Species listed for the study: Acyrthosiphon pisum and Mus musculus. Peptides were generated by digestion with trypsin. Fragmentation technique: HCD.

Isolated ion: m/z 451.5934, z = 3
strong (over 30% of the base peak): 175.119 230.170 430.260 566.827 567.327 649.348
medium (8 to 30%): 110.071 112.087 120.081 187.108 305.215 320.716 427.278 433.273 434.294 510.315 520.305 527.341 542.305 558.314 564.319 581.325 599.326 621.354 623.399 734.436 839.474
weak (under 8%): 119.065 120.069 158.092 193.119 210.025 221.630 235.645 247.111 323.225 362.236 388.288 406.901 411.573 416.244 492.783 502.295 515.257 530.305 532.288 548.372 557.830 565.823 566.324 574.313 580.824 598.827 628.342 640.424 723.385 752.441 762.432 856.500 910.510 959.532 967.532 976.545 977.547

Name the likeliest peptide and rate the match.
(+304.21)-GASEIM(+15.99)LRR
Match confidence: confident

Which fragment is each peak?
112.087 → immonium R-NH3
158.092 → y1-NH3
175.119 → y1
305.215 → tag ion
362.236 → b1
427.278 → y3-NH3
430.260 → p-CH4SO(3+)
433.273 → b2
502.295 → b3-H2O
520.305 → b3
527.341 → y4-CH4SO
574.313 → y4-NH3
580.824 → b8-H2O(2+)
581.325 → b8-H2O(2+) M+1
621.354 → a4
640.424 → y5-CH4SO
649.348 → b4
734.436 → a5
762.432 → b5
856.500 → y7-CH4SO

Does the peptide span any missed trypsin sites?
The missed-cleavage count is 1, with no cut after R8.